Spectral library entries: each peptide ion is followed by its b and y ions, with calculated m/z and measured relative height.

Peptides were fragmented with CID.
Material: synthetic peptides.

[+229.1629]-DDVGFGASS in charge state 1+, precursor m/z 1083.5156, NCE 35
345.197 12 b1
460.224 88 b2
559.292 43 b3
616.314 42 b4
763.382 69 b5
820.404 70 b6
891.441 100 b7
978.473 77 b8

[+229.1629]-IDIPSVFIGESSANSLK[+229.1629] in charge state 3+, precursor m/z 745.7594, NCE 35
343.254 3 b1
376.276 100 y1
458.281 4 b2
468.272 1 y7++
489.360 66 y2
532.793 3 y8++
561.304 6 y9++
571.365 30 b3
576.392 30 y3
617.846 4 y10++
690.435 57 y4
691.380 20 y11++
755.450 6 b5
761.472 27 y5
832.956 4 y14++
848.504 14 y6
854.518 44 b6
889.498 1 y15++
935.536 6 y7
1001.587 32 b7
1064.578 1 y8
1114.671 30 b8
1121.600 5 y9
1171.692 4 b9
1300.735 9 b10
1387.767 3 b11

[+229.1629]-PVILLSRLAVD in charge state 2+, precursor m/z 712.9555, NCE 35
327.223 5 b1
330.687 2 y6++
426.291 81 b2
500.314 3 y9++
504.842 1 b7++
539.375 94 b3
549.848 6 y10++
561.384 4 b8++
573.336 18 y5
596.903 6 b9++
646.437 9 b10++
652.460 96 b4
660.367 65 y6
765.544 75 b5
773.452 73 y7
852.576 49 b6
886.536 100 y8
999.620 88 y9
1008.677 2 b7
1098.688 25 y10
1121.761 1 b8

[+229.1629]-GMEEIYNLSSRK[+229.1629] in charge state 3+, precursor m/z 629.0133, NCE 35
287.192 8 b1
310.208 4 y3++
353.724 4 y4++
376.276 42 y1
410.266 12 y5++
418.232 8 b2
467.288 8 y6++
547.275 31 b3
548.819 15 y7++
605.361 100 y8++
619.409 23 y3
669.883 27 y9++
676.317 65 b4
706.441 8 y4
734.404 12 y10++
755.382 31 b11++
789.401 69 b5
819.525 8 y5
933.568 4 y6
952.465 19 b6
1066.508 23 b7
1096.631 4 y7
1179.592 4 b8

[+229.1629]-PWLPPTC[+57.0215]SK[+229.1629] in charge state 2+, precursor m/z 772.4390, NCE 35
376.276 2 y1
459.749 2 y6++
463.308 2 y2
513.302 28 b2
623.338 2 y3
626.386 56 b3
723.439 2 b4
724.386 3 y4
821.439 6 y5
918.492 100 y6
1031.576 7 y7
1217.655 1 y8

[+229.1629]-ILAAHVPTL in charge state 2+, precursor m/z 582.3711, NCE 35
233.150 5 y2
330.202 48 y3
354.706 2 y7++
368.239 21 b5++
417.774 18 b6++
429.271 4 y4
466.300 3 b7++
516.824 8 b8++
527.375 1 b3
598.413 7 b4
735.471 16 b5
834.540 100 b6

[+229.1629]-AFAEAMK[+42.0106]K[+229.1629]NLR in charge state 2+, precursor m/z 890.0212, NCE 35
288.203 4 y2
301.207 43 b1
402.246 11 y3
448.276 60 b2
465.308 2 y5++
519.313 48 b3
530.829 7 y6++
566.347 41 y7++
630.868 5 y8++
648.355 100 b4
666.387 10 y9++
689.402 28 b8++
719.393 49 b5
739.921 45 y10++
746.423 66 b9++
759.504 39 y4
802.965 52 b10++
850.433 33 b6
929.609 37 y5
1020.539 24 b7
1060.650 44 y6
1131.687 98 y7
1260.730 45 y8
1331.767 51 y9
1377.797 13 b8
1478.835 45 y10
1491.839 15 b9
1604.923 34 b10

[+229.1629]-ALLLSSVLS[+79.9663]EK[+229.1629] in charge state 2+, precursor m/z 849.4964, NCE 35
301.207 19 b1
376.276 54 y1
414.291 43 b2
442.738 8 y5++
486.254 2 y6++
505.318 79 y2
527.375 75 b3
529.770 2 y7++
586.312 3 y8++
640.460 100 b4
642.854 4 y9++
672.317 22 y3
699.396 13 y10++
727.492 69 b5
785.401 37 y4
814.524 48 b6
884.469 13 y5
913.592 55 b7
971.501 21 y6
1026.676 66 b8
1058.533 27 y7
1171.617 23 y8
1193.674 3 b9
1284.701 12 y9
1322.717 9 b10
1397.785 6 y10

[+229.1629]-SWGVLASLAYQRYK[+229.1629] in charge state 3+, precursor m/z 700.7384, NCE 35
270.173 1 y2++
317.202 20 b1
348.224 3 y3++
376.276 39 y1
412.253 6 y4++
493.785 7 y5++
503.282 12 b2
529.303 11 y6++
539.339 59 y2
560.303 23 b3
585.845 11 y7++
629.361 19 y8++
659.371 67 b4
664.880 23 y9++
721.422 41 y10++
770.956 13 y11++
772.456 35 b5
781.438 49 b12++
799.467 84 y12++
823.499 8 y4
843.493 29 b6
862.970 21 b13++
892.506 100 y13++
930.525 29 b7
986.562 24 y5
1043.609 8 b8
1057.599 23 y6
1114.646 19 b9
1170.683 7 y7
1257.715 14 y8
1277.709 5 b10
1328.752 12 y9
1405.768 2 b11
1441.836 10 y10
1597.926 2 y12

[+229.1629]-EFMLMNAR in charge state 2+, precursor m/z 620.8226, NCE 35
175.119 5 y1
246.156 10 y2
359.213 52 b1
360.199 15 y3
368.186 7 y6++
441.720 2 y7++
491.239 21 y4
506.281 45 b2
604.324 50 y5
637.322 71 b3
735.364 40 y6
750.406 90 b4
881.446 56 b5
882.432 100 y7
995.489 44 b6
1066.526 38 b7